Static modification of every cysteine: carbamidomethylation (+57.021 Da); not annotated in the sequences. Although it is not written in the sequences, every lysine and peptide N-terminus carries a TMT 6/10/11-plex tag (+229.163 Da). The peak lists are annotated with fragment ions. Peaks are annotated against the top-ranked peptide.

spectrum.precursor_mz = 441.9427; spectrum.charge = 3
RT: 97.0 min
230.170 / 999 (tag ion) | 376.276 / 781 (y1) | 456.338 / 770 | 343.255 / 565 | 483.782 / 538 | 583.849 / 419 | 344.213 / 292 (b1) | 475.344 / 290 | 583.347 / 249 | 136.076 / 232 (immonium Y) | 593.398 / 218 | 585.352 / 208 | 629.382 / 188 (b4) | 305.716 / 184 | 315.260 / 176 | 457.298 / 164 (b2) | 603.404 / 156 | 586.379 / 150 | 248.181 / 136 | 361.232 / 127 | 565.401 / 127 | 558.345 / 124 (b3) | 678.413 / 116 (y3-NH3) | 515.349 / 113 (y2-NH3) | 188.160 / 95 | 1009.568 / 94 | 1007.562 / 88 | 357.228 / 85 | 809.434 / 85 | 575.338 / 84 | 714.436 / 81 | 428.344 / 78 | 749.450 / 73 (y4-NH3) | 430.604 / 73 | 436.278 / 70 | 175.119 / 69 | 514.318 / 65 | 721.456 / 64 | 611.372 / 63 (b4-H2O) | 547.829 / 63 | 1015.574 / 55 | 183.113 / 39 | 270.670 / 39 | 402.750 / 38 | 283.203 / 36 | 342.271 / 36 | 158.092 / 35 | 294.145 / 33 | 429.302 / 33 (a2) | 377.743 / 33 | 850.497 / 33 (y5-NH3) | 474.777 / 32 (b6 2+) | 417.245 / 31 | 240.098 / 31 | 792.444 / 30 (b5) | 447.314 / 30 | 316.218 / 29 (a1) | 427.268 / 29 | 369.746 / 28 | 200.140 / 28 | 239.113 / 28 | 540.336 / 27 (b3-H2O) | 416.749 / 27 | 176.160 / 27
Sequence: NLTAYRK, 98%
Modifications: only the fixed ones | Chemical formula: C54[13C]8H104N14[15N]2O15 | Theoretical neutral mass: 1322.8076 Da | Error: -1.0 ppm | Share of listed intensity explained: 36% | Backbone bonds with an ion: 6 of 6 | Protein's organism: Homo sapiens | Neutral mass: 1322.806 Da | Order taken from the database: none

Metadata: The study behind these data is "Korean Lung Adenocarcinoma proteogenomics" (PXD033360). Species: Homo sapiens. Sample conditions: material: lung tissue; clinical group: never-smoker lung adenocarcinoma without EGFR or ALK alteration; extract: tryptic peptides, high-pH reversed-phase fraction, global proteome; fraction: 20. Proteins were subjected to digestion with trypsin. Note that the data were acquired on Q Exactive with HCD fragmentation.